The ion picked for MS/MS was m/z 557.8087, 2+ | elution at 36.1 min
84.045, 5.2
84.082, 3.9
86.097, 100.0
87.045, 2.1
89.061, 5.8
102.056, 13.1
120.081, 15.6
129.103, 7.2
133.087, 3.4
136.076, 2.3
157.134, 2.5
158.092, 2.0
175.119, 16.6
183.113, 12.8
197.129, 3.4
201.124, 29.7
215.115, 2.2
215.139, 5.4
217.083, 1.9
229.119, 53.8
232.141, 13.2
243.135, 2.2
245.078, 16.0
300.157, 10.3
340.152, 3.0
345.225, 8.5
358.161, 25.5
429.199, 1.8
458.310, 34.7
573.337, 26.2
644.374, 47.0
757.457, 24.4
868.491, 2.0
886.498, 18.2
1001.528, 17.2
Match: LDELADLIGR (99%)
Modified residues: none | Molecular formula: C48H83N13O17 | Monoisotopic mass: 1113.6030 Da | Explained intensity: 89% | Backbone bonds with an ion: 9 of 9 | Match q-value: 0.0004
Peak annotations: 84.05 Imm-E-H2O, 86.10 Imm-L/I, 102.06 Imm-E, 158.09 y1-NH3, 175.12 y1, 201.12 a2, 215.12 y2-NH3, 215.14 int(EL-CO), 217.08 int(DE-CO), 229.12 b2, 232.14 y2, 243.14 int(EL), 245.08 int(DE), 300.16 int(LAD), 340.15 b3-H2O, 345.23 y3, 358.16 b3, 429.20 int(DELA), 458.31 y4, 573.34 y5, 644.37 y6, 757.46 y7, 868.49 y8-H2O, 886.50 y8, 1001.53 y9

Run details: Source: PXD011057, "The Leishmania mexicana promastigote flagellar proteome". Species of origin: Leishmania mexicana MHOM/GT/2001/U1103. The study defines the protein composition of the Leishmania mexicana promastigote flagellum. Promastigotes were deflagellated by calcium shock and mechanical shearing; isolated flagella and deflagellated cell bodies were each split into detergent-soluble and detergent-insoluble fractions, and the four fractions were compared by label-free spectral index quantitation (SINQ) to find proteins enriched in each. Digestion enzyme: trypsin. Mass spectrometer used: Q Exactive.